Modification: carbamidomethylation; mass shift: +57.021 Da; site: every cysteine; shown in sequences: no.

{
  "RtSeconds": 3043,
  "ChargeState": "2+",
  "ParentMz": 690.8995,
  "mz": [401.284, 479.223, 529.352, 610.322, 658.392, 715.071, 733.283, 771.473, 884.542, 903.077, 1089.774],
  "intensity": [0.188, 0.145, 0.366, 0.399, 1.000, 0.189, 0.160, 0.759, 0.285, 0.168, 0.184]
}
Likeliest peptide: (-17.03)-QALSNLIEGALLR
How sure: 0.90
Modified residues: cyclisation to pyroglutamate on the N-terminus
Elemental formula: C61H105N17O19
Error: +5.2 ppm
Bonds covered: 5 of 12
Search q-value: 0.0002
Observed mass: 1379.784 Da
Order taken from the database: Q1-N5, G9-A10, L11-R13
Annotated peaks:
mz,ion
401.284,y3+
479.223,b5-H2O+
529.352,y5+
610.322,b6+
658.392,y6+
771.473,y7+
884.542,y8+

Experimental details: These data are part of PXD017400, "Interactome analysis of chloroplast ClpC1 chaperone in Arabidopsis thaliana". This one is from Arabidopsis thaliana. Sample details: material: rosette leaf, StrepTactin affinity eluate. The enzyme used for digestion was trypsin. Instrument | Q Exactive.